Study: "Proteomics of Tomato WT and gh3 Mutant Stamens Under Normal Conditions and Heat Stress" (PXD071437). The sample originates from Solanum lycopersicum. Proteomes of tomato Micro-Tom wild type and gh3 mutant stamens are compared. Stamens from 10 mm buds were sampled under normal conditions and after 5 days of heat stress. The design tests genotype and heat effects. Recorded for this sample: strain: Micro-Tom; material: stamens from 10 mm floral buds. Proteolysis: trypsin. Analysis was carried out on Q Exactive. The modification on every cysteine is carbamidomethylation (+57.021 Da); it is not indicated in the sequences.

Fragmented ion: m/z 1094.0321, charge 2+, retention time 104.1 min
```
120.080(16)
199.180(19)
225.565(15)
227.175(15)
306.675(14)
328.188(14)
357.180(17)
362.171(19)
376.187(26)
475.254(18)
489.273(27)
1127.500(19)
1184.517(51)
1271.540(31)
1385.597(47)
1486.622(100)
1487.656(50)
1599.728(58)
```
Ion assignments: {"y9+": 1127.500, "y10+": 1184.517, "y11+": 1271.540, "y12+": 1385.597, "y13+": 1486.622, "y14+": 1599.728, "b2+": 227.175, "b4+": 489.273, "a2+": 199.180, "int. DVI": 328.188, "int. FDV": 362.171, "int. LFD": 376.187, "int. LFDV": 475.254, "imm. F": 120.080}
Candidate peptides:
#1 LLFDVITNSGGTSWMFENR (confidence 0.90)
Modified residues: none | Formula: C98H147N25O30S | Theoretical neutral mass: 2186.0466 Da | Precursor error: +1.4 ppm | Matched intensity: 83% | Cleavages seen: 8 of 18 | Precursor neutral mass: 2186.050 Da | Residues whose order the peaks leave open: F3-D4, G11-R19